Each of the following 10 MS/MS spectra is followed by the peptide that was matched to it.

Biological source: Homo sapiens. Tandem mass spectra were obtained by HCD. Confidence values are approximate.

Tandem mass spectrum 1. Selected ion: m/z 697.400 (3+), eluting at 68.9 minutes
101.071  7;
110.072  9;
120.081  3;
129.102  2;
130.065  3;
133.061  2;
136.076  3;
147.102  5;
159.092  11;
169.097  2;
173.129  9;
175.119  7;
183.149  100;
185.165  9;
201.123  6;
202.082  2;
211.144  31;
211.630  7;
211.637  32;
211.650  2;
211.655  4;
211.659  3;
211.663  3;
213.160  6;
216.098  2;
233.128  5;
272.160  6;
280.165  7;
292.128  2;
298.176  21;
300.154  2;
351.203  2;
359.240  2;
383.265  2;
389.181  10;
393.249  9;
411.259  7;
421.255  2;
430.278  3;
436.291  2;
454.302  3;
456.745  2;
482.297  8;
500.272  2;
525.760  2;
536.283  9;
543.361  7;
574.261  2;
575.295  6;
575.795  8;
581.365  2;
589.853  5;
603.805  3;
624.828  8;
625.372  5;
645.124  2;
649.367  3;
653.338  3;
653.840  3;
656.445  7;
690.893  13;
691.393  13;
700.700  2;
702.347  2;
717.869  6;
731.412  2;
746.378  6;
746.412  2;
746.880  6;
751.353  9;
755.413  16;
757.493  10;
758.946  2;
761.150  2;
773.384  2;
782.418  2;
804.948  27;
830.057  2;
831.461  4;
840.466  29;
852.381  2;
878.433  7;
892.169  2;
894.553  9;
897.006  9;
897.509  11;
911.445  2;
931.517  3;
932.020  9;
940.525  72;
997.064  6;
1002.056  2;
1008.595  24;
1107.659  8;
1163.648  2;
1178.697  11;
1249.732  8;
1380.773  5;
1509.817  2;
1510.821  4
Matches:
1. PISLAVEMAAVNHTILALAR (prob. 99%)
Modified residues: none
Measured neutral mass: 2089.178 Da
Residues the ladder does not order: L18-A19
Identified fragments: 110.072 is immonium H, 173.129 is internal IS-CO, 175.119 is y1, 183.149 is a2, 201.123 is internal IS, 211.144 is b2, 272.160 is internal SLA, 280.165 is b3-H2O, 298.176 is b3, 300.154 is internal AVE, 359.240 is y3, 383.265 is a4, 393.249 is b4-H2O, 411.259 is b4, 430.278 is y4, 454.302 is a5, 482.297 is b5, 543.361 is y5, 581.365 is b6, 589.853 is y11++, 625.372 is y12++, 656.445 is y6, 690.893 is y13++, 691.393 is parent-H2O+++, 717.869 is b14++, 746.412 is y14-H2O++, 755.413 is y14++, 757.493 is y7, 804.948 is y15++, 831.461 is y16-H2O++, 840.466 is y16++, 894.553 is y8, 897.006 is y17++, 897.509 is y17++ 13C, 931.517 is y18-H2O++, 940.525 is y18++, 997.064 is y19++, 1008.595 is y9, 1107.659 is y10, 1178.697 is y11, 1249.732 is y12, 1380.773 is y13, 1509.817 is y14

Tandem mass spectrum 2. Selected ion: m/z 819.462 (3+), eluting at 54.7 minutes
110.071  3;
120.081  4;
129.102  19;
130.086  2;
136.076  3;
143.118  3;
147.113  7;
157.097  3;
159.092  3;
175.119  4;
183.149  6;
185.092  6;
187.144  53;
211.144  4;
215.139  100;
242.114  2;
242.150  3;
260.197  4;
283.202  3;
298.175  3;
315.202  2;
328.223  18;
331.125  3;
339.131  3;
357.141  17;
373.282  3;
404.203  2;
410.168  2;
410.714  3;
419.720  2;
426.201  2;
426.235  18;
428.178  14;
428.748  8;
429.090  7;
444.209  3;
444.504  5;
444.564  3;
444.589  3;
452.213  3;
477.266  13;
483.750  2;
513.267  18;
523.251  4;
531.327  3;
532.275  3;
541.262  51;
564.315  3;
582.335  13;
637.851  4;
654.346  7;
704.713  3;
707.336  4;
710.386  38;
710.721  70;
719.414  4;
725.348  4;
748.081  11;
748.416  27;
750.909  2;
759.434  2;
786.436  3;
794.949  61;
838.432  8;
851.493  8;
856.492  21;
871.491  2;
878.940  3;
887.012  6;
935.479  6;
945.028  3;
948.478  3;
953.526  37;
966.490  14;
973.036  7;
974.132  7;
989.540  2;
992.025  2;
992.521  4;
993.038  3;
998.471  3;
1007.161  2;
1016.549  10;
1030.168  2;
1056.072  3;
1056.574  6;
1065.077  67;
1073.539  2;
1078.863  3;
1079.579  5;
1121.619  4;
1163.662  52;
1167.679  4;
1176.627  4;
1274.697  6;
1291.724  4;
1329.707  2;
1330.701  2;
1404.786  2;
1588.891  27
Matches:
1. TLLPSGDALPSLQPLPHC(+57.02)SVILK (prob. 99%)
Modified residues: carbamidomethylation on C18
Measured neutral mass: 2455.364 Da
Residues the ladder does not order: T1-L2, G6-D7, P10-L12, P14-L15, P16-H17, C18-V20
Identified fragments: 110.071 is immonium H, 129.102 is y1-H2O, 130.086 is y1-NH3, 147.113 is y1, 157.097 is internal PS-CO, 183.149 is internal LP-CO, 185.092 is internal PS, 187.144 is y3++, 211.144 is internal LP, 215.139 is b2, 242.114 is internal PSG, 242.150 is internal LQ, 260.197 is y2, 298.175 is internal LPS, 328.223 is b3, 331.125 is internal SGDA, 357.141 is internal PSGD, 373.282 is y3, 426.235 is internal PSLQ, 428.178 is internal PSGDA, 477.266 is y8++, 541.262 is internal PSGDAL, 582.335 is y10++, 637.851 is y11-NH3++, 710.386 is y20+++, 710.721 is y20+++ 13C, 719.414 is y6, 748.081 is y21+++, 748.416 is y21+++ 13C, 786.436 is y14-NH3++, 794.949 is y14++, 851.493 is y15++, 887.012 is y16++, 953.526 is y8, 973.036 is y18++, 1016.549 is y19++, 1056.072 is y20-H2O++, 1056.574 is y20-H2O++ 13C, 1065.077 is y20++, 1121.619 is y21++, 1163.662 is y10, 1274.697 is y11-NH3, 1291.724 is y11, 1588.891 is y14

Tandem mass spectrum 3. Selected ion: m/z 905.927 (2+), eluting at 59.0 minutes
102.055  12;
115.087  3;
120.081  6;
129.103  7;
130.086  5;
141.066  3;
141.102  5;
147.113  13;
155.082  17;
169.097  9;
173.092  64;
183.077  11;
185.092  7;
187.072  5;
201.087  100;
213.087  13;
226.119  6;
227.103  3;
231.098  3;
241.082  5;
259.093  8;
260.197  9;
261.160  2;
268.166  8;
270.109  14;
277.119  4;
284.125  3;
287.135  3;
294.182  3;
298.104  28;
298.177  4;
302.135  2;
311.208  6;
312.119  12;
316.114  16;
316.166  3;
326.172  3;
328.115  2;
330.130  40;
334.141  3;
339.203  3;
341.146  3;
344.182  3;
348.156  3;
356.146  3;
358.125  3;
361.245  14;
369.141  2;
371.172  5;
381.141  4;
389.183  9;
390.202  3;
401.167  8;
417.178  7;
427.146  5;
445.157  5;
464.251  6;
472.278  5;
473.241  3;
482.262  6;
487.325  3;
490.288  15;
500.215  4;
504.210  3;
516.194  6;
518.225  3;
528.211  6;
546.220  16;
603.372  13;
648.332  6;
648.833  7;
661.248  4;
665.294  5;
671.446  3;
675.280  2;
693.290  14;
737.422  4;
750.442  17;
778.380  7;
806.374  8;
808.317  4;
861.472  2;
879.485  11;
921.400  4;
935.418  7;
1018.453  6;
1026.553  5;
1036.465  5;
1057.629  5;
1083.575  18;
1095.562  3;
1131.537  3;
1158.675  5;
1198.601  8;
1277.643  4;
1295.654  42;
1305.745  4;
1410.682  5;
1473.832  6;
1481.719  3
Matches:
1. AEEADPDGFEFLETLK (prob. 99%)
Modified residues: none
Measured neutral mass: 1809.839 Da
Residues the ladder does not order: A1-E2
Identified fragments: 102.055 is immonium E, 120.081 is immonium F, 129.103 is y1-H2O, 130.086 is y1-NH3, 147.113 is y1, 173.092 is a2, 183.077 is b2-H2O, 185.092 is internal DP-CO, 187.072 is internal AD, 201.087 is b2, 213.087 is internal DP, 231.098 is internal ET, 241.082 is internal EE-H2O, 259.093 is internal EE, 260.197 is y2, 261.160 is internal FL, 270.109 is internal PDG, 277.119 is internal FE, 284.125 is internal ADP, 298.104 is internal EAD-H2O, 302.135 is a3, 312.119 is b3-H2O, 316.114 is internal EAD, 326.172 is internal LET-H2O, 328.115 is internal DPD, 330.130 is b3, 334.141 is internal GFE, 344.182 is internal LET, 361.245 is y3, 390.202 is internal EFL, 401.167 is b4, 417.178 is internal PDGF, 445.157 is internal EEAD, 472.278 is y4-H2O, 490.288 is y4, 516.194 is b5, 546.220 is internal PDGFE, 603.372 is y5, 648.332 is y11++, 648.833 is y11++ 13C, 693.290 is internal PDGFEF, 750.442 is y6, 861.472 is y7-H2O, 879.485 is y7, 1026.553 is y8, 1083.575 is y9, 1198.601 is y10, 1277.643 is y11-H2O, 1295.654 is y11, 1410.682 is y12, 1481.719 is y13

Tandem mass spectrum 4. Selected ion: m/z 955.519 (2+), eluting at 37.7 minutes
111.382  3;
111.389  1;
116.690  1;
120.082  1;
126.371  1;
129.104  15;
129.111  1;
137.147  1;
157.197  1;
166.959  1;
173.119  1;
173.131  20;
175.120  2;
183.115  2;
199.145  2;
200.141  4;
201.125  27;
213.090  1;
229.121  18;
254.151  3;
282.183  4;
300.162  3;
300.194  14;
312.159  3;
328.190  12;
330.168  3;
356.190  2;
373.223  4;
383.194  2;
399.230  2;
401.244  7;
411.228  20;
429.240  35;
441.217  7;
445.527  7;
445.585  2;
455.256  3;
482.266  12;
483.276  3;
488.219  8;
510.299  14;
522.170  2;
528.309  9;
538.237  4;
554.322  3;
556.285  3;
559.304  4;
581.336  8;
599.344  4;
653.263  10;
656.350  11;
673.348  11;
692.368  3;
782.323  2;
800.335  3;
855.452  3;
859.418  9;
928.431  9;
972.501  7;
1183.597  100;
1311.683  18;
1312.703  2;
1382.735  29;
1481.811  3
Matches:
1. TVVEVAKPNIGENWPTR (prob. 99%)
Modified residues: none
Measured neutral mass: 1909.023 Da
Residues the ladder does not order: T1-V2, P8-N9, G11-E12, P15-T16
Identified fragments: 173.131 is a2, 175.120 is y1, 183.115 is b2-H2O, 199.145 is internal VV, 200.141 is internal AK, 201.125 is b2, 229.121 is internal VE, 282.183 is b3-H2O, 300.194 is b3, 328.190 is internal VVE, 356.190 is y3-NH3, 373.223 is y3, 399.230 is internal VEVA, 401.244 is a4, 411.228 is b4-H2O, 429.240 is b4, 510.299 is b5-H2O, 528.309 is b5, 559.304 is y4, 581.336 is b6-H2O, 599.344 is b6, 656.350 is y11++, 673.348 is y5, 855.452 is y15++, 859.418 is y7, 972.501 is y8, 1183.597 is y10, 1311.683 is y11, 1382.735 is y12, 1481.811 is y13

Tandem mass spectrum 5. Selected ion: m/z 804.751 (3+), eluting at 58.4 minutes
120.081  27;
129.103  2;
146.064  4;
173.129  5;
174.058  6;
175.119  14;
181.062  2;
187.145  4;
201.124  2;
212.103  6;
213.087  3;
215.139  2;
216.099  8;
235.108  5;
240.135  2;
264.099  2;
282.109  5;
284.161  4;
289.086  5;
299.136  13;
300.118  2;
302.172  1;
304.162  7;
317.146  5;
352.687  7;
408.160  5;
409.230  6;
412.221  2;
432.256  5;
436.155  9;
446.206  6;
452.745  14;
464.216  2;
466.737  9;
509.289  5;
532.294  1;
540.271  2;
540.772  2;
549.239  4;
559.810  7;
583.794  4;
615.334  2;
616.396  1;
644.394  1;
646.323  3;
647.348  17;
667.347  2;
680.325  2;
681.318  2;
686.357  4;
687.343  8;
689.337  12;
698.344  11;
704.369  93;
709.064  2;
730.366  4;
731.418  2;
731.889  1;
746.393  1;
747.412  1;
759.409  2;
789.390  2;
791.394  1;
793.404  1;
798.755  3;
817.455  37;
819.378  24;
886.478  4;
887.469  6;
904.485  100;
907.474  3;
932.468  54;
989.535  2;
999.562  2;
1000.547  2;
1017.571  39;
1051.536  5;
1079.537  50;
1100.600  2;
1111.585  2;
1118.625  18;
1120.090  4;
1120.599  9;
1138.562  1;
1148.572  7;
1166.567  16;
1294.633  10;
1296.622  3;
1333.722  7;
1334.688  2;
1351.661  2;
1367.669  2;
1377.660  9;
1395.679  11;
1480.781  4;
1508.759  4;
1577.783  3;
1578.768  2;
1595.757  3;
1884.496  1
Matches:
1. (+42.01)-MDFLRNLFSQTLSLGSQKER (prob. 99%)
Modified residues: acetylation on the N-terminus
Measured neutral mass: 2411.231 Da
Residues the ladder does not order: R5-N6, S16-Q17
Identified fragments: 120.081 is immonium F, 146.064 is a1, 173.129 is internal LS-CO, 174.058 is b1, 175.119 is y1, 187.145 is internal TL-CO, 201.124 is internal LS, 215.139 is internal TL, 216.099 is internal SQ, 235.108 is internal FS, 284.161 is internal TLS-H2O, 289.086 is b2, 299.136 is internal SQT-H2O, 302.172 is internal TLS, 304.162 is y2, 317.146 is internal SQT, 352.687 is y6++, 408.160 is a3, 409.230 is y7++, 432.256 is y3, 436.155 is b3, 452.745 is y8++, 464.216 is internal FSQT, 466.737 is b7++, 509.289 is y9++, 540.271 is b8++, 540.772 is b8++ 13C, 549.239 is b4, 559.810 is y10++, 583.794 is b9++, 615.334 is y11-NH3++, 647.348 is y5, 686.357 is y6-H2O, 687.343 is y6-NH3, 689.337 is b11-H2O++, 698.344 is b11++, 704.369 is y6, 731.889 is y13-H2O++, 789.390 is b13-H2O++, 798.755 is parent-H2O+++, 817.455 is y7, 819.378 is b6, 886.478 is y8-H2O, 887.469 is y8-NH3, 904.485 is y8, 932.468 is b7, 999.562 is y9-H2O, 1000.547 is y9-NH3, 1017.571 is y9, 1051.536 is a8, 1079.537 is b8, 1100.600 is y10-H2O, 1111.585 is y19-NH3++, 1118.625 is y10, 1120.090 is y19++, 1120.599 is y19++ 13C, 1166.567 is b9, 1294.633 is b10, 1333.722 is y12, 1377.660 is b11-H2O, 1395.679 is b11, 1480.781 is y13, 1508.759 is b12, 1577.783 is b13-H2O, 1578.768 is b13-NH3

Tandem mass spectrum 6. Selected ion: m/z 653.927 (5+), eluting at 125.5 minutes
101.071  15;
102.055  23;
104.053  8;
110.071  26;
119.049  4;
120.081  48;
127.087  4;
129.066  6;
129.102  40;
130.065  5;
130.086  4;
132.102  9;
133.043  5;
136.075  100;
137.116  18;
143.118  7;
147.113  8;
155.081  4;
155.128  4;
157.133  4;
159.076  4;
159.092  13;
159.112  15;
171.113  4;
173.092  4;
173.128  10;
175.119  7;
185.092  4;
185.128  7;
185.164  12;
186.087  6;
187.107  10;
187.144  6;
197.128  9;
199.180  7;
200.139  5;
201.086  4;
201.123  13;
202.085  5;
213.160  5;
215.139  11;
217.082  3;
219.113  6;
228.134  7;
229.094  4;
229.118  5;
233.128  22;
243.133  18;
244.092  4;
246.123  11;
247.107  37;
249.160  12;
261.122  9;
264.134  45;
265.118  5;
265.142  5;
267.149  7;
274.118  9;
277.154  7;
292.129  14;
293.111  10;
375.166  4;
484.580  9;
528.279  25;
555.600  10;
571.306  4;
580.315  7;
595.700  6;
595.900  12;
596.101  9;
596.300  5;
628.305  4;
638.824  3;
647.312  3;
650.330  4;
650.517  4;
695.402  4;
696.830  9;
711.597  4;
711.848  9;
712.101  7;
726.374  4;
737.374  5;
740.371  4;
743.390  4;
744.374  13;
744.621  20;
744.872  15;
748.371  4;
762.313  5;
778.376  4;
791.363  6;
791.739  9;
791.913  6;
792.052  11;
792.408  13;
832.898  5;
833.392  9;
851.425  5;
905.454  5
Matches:
1. QYPYNNLYLERGGDPSKEPERVVHYEI (prob. 90%)
Modified residues: none
Measured neutral mass: 3264.599 Da
Residues the ladder does not order: Q1-Y2, P3-Y4, N5-L7, L9-D14, S16-E18, P19-E26
Identified fragments: 101.071 is a1, 102.055 is immonium E, 110.071 is immonium H, 132.102 is y1, 136.075 is immonium Y, 243.133 is y2-H2O, 264.134 is a2, 274.118 is b2-H2O, 292.129 is b2, 375.166 is internal PYN, 528.279 is y13+++, 571.306 is y9++, 595.700 is y25^5, 595.900 is y25^5 13C, 596.101 is y25^5 13C2, 596.300 is y25^5 13C3, 650.517 is parent-NH3^5, 737.374 is y19+++, 743.390 is y12++, 762.313 is b6-H2O, 791.739 is y20+++, 791.913 is y13++, 833.392 is b14-H2O++, 905.454 is y23+++

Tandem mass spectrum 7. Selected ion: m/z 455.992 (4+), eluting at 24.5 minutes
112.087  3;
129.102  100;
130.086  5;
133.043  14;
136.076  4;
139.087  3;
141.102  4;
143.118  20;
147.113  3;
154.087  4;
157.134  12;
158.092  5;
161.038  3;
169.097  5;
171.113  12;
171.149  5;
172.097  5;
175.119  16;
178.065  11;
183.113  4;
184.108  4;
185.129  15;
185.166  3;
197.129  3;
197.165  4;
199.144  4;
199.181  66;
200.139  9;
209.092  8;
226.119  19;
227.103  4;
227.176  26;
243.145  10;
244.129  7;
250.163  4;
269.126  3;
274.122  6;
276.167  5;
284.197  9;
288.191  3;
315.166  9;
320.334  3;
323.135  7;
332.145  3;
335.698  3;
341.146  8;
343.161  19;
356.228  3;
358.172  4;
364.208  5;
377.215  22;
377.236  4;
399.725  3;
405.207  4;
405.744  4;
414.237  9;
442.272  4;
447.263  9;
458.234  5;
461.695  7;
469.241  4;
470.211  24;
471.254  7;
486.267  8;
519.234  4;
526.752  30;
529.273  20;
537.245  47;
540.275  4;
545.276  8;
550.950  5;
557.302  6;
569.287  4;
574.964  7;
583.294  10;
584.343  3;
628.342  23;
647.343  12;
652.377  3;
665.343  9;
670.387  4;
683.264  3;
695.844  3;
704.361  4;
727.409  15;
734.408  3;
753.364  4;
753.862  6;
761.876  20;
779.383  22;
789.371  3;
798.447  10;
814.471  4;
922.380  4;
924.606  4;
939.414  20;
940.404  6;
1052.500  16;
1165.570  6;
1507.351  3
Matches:
1. VAKDNKILC(+57.02)NKC(+57.02)TTR (prob. 99%)
Modified residues: carbamidomethylation on C9 and carbamidomethylation on C12
Measured neutral mass: 1819.939 Da
Residues the ladder does not order: V1-A2
Identified fragments: 112.087 is immonium R-NH3, 133.043 is immonium C(cam), 141.102 is b3-H2O++, 143.118 is a2, 158.092 is y1-NH3, 171.113 is b2, 175.119 is y1, 269.126 is y4++, 276.167 is y2, 315.166 is internal AKD, 356.228 is internal NKI, 358.172 is internal KDN, 377.215 is y3, 414.237 is b4, 461.695 is y7-NH3++, 470.211 is y7++, 471.254 is internal DNKI, 486.267 is internal KDNK, 519.234 is y4-H2O, 526.752 is y8++, 537.245 is y4, 550.950 is y13+++, 583.294 is y9++, 647.343 is y10++, 665.343 is y5, 695.844 is y11-NH3++, 704.361 is y11++, 753.364 is y12-NH3++, 753.862 is y12-NH3++ 13C, 761.876 is y12++, 779.383 is y6, 922.380 is y7-NH3, 939.414 is y7, 1052.500 is y8

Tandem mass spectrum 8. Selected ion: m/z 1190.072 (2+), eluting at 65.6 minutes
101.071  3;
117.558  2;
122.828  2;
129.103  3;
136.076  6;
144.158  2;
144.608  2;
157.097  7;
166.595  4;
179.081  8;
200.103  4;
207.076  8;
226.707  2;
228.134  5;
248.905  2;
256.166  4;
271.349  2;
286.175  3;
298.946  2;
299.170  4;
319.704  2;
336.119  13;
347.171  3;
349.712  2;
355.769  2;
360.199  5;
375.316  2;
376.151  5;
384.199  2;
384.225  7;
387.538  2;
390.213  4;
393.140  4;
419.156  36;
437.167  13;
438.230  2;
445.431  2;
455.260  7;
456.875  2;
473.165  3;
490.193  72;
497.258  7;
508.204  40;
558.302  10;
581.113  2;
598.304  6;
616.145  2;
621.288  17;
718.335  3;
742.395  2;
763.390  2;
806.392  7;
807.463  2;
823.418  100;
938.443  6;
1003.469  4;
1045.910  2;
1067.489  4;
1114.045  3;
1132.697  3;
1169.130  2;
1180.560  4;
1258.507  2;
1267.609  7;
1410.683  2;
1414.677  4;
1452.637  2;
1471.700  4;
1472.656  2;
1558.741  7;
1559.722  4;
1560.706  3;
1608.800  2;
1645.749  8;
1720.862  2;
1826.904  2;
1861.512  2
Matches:
1. (+43.01)-YETALLSSGFSLEDPQTHANR (prob. 99%)
Modified residues: carbamylation on the N-terminus
Measured neutral mass: 2378.129 Da
Residues the ladder does not order: P15-Q16, A19-R21
Identified fragments: 101.071 is immonium Q, 136.076 is immonium Y, 179.081 is a1, 207.076 is b1, 286.175 is internal TAL, 336.119 is b2, 360.199 is y3, 419.156 is b3-H2O, 437.167 is b3, 490.193 is b4-H2O, 497.258 is y4, 508.204 is b4, 598.304 is y5, 621.288 is b5, 806.392 is y7-NH3, 823.418 is y7, 938.443 is y8, 1067.489 is y9, 1180.560 is y10, 1267.609 is y11, 1414.677 is y12, 1471.700 is y13, 1645.749 is y15

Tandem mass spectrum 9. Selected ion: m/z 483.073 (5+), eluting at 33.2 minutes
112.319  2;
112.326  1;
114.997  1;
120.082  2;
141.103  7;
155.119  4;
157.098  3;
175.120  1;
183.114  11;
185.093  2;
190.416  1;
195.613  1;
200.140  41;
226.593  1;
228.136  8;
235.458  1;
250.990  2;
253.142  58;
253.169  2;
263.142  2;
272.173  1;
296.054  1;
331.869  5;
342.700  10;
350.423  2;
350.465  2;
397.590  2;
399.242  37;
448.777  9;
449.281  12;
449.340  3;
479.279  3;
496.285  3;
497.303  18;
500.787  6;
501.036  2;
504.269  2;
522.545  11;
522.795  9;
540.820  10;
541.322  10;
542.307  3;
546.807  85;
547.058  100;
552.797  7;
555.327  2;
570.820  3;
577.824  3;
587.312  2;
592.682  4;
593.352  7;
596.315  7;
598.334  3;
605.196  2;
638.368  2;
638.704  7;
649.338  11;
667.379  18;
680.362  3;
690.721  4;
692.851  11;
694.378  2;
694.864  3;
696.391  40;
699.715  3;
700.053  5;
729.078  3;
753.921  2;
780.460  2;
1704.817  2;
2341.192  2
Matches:
1. NLPSSHLRPITDSPVLGAQRPR (prob. 99%)
Modified residues: none
Measured neutral mass: 2410.329 Da
Residues the ladder does not order: N1-L2, L7-R8, P9-T11, G17-R20
Identified fragments: 175.120 is y1, 200.140 is a2, 228.136 is b2, 272.173 is y2, 331.869 is y9+++, 342.700 is y6++, 399.242 is y7++, 448.777 is y8++, 497.303 is y9++, 540.820 is y10++, 541.322 is y10++ 13C, 592.682 is y16+++, 598.334 is y11++, 638.368 is y17+++, 667.379 is y18+++, 696.391 is y19+++, 753.921 is y14++

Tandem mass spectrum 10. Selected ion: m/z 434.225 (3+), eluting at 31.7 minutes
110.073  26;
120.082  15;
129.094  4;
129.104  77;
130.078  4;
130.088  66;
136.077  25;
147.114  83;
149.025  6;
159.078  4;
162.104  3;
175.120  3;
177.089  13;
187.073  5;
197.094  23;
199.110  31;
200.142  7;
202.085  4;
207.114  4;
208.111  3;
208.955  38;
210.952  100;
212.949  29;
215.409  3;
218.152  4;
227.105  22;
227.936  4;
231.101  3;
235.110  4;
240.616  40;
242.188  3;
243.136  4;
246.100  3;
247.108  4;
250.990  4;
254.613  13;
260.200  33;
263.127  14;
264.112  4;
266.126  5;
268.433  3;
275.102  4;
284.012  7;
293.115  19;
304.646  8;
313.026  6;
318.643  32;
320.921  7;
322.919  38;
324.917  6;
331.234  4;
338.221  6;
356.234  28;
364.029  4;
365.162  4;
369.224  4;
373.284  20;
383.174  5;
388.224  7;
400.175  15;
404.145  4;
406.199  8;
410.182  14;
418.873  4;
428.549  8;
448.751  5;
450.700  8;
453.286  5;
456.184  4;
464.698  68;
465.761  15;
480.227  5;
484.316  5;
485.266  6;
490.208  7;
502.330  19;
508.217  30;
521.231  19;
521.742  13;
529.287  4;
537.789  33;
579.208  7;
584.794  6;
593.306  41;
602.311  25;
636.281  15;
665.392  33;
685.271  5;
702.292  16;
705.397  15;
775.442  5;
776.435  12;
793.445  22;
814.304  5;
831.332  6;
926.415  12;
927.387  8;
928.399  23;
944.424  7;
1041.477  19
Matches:
1. PEGSHQYELLK (prob. 99%)
Modified residues: none
Measured neutral mass: 1299.653 Da
Residues the ladder does not order: G3-S4
Identified fragments: 110.073 is immonium H, 129.104 is y1-H2O, 130.088 is y1-NH3, 136.077 is immonium Y, 147.114 is y1, 159.078 is internal EG-CO, 187.073 is internal EG, 199.110 is a2, 227.105 is b2, 242.188 is y2-H2O, 243.136 is internal EL, 254.613 is b5++, 260.200 is y2, 266.126 is internal HQ, 293.115 is internal YE, 318.643 is b6++, 373.284 is y3, 388.224 is y6-H2O++, 400.175 is b7++, 406.199 is internal YEL, 410.182 is internal GSHQ, 428.549 is parent-NH3+++, 456.184 is b8-NH3++, 464.698 is b8++, 465.761 is y7++, 480.227 is a5, 484.316 is y4-H2O, 490.208 is b5-H2O, 502.330 is y4, 508.217 is b5, 537.789 is y9++, 593.306 is y10-H2O++, 602.311 is y10++, 636.281 is b6, 665.392 is y5, 775.442 is y6-H2O, 776.435 is y6-NH3, 793.445 is y6, 928.399 is b8, 1041.477 is b9